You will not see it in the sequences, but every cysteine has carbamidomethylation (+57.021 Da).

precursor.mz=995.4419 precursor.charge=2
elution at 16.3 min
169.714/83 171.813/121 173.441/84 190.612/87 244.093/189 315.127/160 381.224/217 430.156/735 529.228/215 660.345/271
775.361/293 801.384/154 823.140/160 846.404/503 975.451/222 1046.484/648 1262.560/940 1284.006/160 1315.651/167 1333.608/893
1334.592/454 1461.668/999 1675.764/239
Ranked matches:
1) DAQDVQASQ(deam)AEADQQQTR	0.99
Modified residues: deamidation on Q9
Monoisotopic mass: 1988.8672 Da
Backbone bonds with an ion: 10 of 17
Species: Homo sapiens
Neutral mass: 1988.869 Da
Order not fixed by the main ion series: D1-Q3, S8-Q9, Q14-R18
Fragment ions:
660.345,y(5)
775.361,y(6)
846.404,y(7)
975.451,y(8)
1046.484,y(9)
1262.560,y(11)
1333.608,y(12)
1461.668,y(13)
1675.764,y(15)
315.127,b(3)
430.156,b(4)
529.228,b(5)
244.093,int(QD)

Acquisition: The sample was prepared from Homo sapiens. The sample: run type: fraction series; strain: Hep3B; material: cells; health: hepatocellular carcinoma; method: Q Exactive, data-dependent LC-MS/MS; fraction: fraction 12. Fragmentation was carried out by HCD.